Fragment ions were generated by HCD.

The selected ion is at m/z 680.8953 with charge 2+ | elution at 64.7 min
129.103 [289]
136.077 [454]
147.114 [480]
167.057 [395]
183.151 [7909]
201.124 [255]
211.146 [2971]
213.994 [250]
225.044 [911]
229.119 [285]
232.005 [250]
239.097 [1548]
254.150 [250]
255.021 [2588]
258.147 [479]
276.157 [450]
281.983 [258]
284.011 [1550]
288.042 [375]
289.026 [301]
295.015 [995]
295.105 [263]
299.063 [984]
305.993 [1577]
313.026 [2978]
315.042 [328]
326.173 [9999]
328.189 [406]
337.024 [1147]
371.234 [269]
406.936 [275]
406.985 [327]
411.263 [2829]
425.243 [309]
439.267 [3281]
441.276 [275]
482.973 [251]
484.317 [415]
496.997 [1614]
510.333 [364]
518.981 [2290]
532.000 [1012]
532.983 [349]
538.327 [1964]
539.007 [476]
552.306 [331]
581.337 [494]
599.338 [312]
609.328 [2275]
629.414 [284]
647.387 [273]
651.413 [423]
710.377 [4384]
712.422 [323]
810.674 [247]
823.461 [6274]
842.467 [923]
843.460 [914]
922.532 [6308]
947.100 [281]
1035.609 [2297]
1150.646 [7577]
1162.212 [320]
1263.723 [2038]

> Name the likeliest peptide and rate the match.
PLDIVITGLYEK
Estimated probability: 0.99

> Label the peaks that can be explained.
326.17 is b3 | 183.15 is a2 | 1150.65 is y10 | 922.53 is y8 | 823.46 is y7 | 710.38 is y6 | 211.15 is b2 | 1035.61 is y9 | 609.33 is y5 | 1263.72 is y11 | 538.33 is b5 | 147.11 is y1 | 258.15 is y2-H2O | 136.08 is Imm-Y | 276.16 is y2 | 651.41 is b6 | 328.19 is internal DIV | 510.33 is a5 | 552.31 is y4 | 129.10 is y1-H2O | 229.12 is internal LD | 441.28 is internal LDIV | 371.23 is internal VITG | 201.12 is internal LD-CO